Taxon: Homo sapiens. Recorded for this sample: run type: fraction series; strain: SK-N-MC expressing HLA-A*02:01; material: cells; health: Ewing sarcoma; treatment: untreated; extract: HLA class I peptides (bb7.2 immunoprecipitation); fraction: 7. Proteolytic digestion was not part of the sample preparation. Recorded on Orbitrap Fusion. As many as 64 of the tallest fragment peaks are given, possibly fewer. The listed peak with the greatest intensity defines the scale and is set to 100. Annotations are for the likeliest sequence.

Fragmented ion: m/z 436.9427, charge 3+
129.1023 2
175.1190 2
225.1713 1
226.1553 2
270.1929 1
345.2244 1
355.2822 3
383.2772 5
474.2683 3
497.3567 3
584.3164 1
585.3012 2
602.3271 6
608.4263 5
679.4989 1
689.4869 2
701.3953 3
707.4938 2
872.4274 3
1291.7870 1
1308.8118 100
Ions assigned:
y1 175.12
y3 345.22
y4 474.27
y5 602.33
y6 701.40
b2 270.19
b3 383.28
b5 608.43
b6 707.49
y5-H2O 584.32
y5-NH3 585.30
b6-H2O 689.49
a3 355.28
a6 679.50
parent 1308.81
ID: RLLPKVQEVAR
Certainty: very high
Formula: C58H105N19O15 | Theoretical neutral mass: 1307.8038 Da | Intensity explained: 92% | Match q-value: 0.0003 | Precursor neutral mass: 1307.806 Da | Order not shown by the fragments: R1-L2, P4-K5, V9-A10